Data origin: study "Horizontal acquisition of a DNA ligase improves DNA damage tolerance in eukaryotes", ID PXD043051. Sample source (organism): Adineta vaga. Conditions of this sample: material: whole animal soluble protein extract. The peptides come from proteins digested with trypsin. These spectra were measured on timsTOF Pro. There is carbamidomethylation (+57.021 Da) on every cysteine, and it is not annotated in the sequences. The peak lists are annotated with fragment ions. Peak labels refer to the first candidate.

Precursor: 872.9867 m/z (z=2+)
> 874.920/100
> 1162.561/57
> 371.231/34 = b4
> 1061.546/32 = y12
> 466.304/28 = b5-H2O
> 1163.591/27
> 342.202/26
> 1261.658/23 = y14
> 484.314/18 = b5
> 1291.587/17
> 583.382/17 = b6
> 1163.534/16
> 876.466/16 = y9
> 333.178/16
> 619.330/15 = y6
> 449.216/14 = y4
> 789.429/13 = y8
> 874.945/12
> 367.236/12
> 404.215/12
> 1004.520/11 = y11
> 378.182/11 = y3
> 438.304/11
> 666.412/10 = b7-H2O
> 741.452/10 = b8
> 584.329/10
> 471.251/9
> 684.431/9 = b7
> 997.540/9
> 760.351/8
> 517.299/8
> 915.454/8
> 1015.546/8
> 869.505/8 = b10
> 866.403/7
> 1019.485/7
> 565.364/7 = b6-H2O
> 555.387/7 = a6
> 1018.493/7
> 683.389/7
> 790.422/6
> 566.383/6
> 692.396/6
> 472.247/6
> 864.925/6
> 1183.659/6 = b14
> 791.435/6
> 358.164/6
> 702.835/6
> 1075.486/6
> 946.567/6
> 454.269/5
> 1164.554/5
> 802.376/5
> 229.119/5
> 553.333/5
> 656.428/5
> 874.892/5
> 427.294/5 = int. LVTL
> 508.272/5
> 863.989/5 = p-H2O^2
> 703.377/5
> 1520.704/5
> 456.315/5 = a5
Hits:
  GLVTLVTGGASGLGLACAK: 0.99
Modifications: only the fixed ones
Chemical formula: C75H133N21O24S
Precursor error: +2.0 ppm
Share of listed intensity explained: 37%
Cleavages seen: 11 of 18
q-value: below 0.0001
From protein: Uncharacterized protein (EDS130_LOCUS10809, A0A814AYP4)
Position in protein: 3-21
Residues the ladder does not order: G1-T4, G9-A10, G12-L13, C17-K19